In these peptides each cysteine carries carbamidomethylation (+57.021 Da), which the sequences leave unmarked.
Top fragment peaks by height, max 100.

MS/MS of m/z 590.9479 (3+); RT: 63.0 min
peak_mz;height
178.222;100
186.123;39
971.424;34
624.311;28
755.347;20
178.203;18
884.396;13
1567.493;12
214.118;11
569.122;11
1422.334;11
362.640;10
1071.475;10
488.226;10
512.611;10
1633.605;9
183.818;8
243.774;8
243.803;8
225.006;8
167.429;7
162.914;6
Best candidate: NVMNK(+114.04)VSEMSSFQR
Posterior probability: 0.90
Precursor error: +1.7 ppm
Explained intensity: 40%
Cleavages seen: 5 of 13
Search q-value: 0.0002
Observed mass: 1769.822 Da
Order not shown by the fragments: N1-V2, M3-V6, S10-R14
Matched peaks: {"186.123": "a2", "214.118": "b2", "488.226": "int MNK(+114.04)", "624.311": "y5", "755.347": "y6", "884.396": "y7", "971.424": "y8"}

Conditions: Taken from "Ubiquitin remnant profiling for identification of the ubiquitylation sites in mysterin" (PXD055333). The sample under study is from Homo sapiens. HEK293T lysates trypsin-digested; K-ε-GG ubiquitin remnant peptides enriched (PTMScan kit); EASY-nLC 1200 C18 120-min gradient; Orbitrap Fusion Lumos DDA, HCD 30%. Experimental condition: strain: HEK293T; material: cells; extract: K-ε-GG ubiquitin remnant peptide enrichment. Enzymatic digestion was performed using trypsin. Peptides were fragmented with HCD and the spectra were recorded on Orbitrap Fusion Lumos.